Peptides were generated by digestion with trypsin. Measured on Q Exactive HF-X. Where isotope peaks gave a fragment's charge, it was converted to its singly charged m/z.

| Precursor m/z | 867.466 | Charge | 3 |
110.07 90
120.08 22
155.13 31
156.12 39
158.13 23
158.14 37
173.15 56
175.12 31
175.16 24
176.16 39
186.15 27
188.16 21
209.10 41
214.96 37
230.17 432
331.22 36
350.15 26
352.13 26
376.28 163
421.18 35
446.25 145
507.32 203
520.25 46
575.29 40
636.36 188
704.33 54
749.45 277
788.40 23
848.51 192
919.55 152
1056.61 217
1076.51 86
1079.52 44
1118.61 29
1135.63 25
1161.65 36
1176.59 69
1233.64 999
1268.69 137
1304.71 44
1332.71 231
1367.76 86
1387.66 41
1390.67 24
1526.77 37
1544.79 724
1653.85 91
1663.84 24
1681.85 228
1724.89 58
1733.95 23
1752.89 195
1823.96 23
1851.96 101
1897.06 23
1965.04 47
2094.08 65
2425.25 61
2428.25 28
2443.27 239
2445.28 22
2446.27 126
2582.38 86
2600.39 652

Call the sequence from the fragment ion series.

The neutral mass is 2599.376 Da for the 3+ precursor at m/z 867.466.

The y series goes from the C-terminus, and its starting value is water plus a proton (19.018):
y1 376.28: +357.26 = K(+229.16)
y2 507.32: +131.04 = M
y3 636.36: +129.04 = E
y4 749.45: +113.09 = L/I
y5 848.51: +99.06 = V
y6 919.55: +71.04 = A
y7 1056.61: +137.06 = H
y9 1268.69: +212.08 = a gap that may be D + P (this step gives no order)
y10 1367.76: +99.07 = V
y? 1897.06: +529.30 = a gap, not read here
Delta (MH+ - last y): 703.32 = a gap, not read here

b series from the N-terminal end, starting value H+ (1.007):
b1 331.22: +330.21 = T with the terminal +229.16
b2 446.25: +115.03 = D
b3 575.29: +129.04 = E
b4 704.33: +129.04 = E
b6 1118.61: +414.28 = a gap that may be G + K(+229.16) (this step gives no order)
b7 1233.64: +115.03 = D
b8 1332.71: +99.07 = V
b10 1544.79: +212.08 = a gap that may be D + P (this step gives no order)
b11 1681.85: +137.06 = H
b12 1752.89: +71.04 = A
b13 1851.96: +99.07 = V
b14 1965.04: +113.08 = L/I
b15 2094.08: +129.04 = E
Remainder from the last b ion to MH+ minus water: 488.29 = a gap that may be K(+229.16) + M (this step gives no order)

These singly charged ions give only part of the sequence: [+229.1629]-TDEE<gap 414.28>DV<gap 212.08>HAVLEMK[+229.1629]. Any L could be I.

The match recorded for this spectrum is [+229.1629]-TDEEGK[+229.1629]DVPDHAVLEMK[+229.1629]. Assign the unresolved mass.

GK[+229.1629] weighs 414.279, for the gap of 414.28.
PD weighs 212.080, for the gap of 212.08.
Peptide mass: 2599.377 Da (calculated).

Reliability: almost certain
Marked peaks: {"y1": 376.28, "y2": 507.32, "y3": 636.36, "y4": 749.45, "y5": 848.51, "y6": 919.55, "y7": 1056.61, "y9": 1268.69, "y10": 1367.76, "y13": 1897.06, "b1": 331.22, "b2": 446.25, "b3": 575.29, "b4": 704.33, "b6": 1118.61, "b7": 1233.64, "b8": 1332.71, "b10": 1544.79, "b11": 1681.85, "b12": 1752.89, "b13": 1851.96, "b14": 1965.04, "b15": 2094.08, "b10-H2O": 1526.77, "b11-H2O": 1663.84, "a8": 1304.71, "a11": 1653.85, "a12": 1724.89, "a13": 1823.96, "precursor": 2600.39, "internal-HA": 209.10, "internal-PDH": 350.15, "internal-PDHA": 421.18, "internal-PDHAV": 520.25, "Imm-H": 110.07, "cleaved tag": 230.17}